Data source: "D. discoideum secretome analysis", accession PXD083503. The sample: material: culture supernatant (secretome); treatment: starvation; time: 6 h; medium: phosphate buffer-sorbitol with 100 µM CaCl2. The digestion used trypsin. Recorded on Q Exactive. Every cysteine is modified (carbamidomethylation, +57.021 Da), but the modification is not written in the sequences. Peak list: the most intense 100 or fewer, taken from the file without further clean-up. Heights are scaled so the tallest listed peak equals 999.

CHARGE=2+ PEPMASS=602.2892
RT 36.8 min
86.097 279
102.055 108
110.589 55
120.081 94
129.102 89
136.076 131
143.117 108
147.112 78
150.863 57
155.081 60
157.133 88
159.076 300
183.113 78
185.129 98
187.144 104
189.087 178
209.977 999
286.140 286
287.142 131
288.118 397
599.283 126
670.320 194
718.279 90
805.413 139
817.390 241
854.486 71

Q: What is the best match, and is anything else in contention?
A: TGEVFASYAMK (prob. 99%)

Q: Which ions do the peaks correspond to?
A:
102.055,immonium E
120.081,immonium F
129.102,y1-H2O
136.076,immonium Y
147.112,y1
159.076,b2
286.140,internal-GEV
287.142,internal-GEV M+1
288.118,b3
599.283,y5
670.320,y6
817.390,y7

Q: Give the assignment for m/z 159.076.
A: The peak at m/z 159.076 is the ion b2, which here means the first 2 residues (TG), charge 1+.

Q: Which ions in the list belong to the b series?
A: b2 and b3.

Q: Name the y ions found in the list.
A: y1, y5, y6 and y7.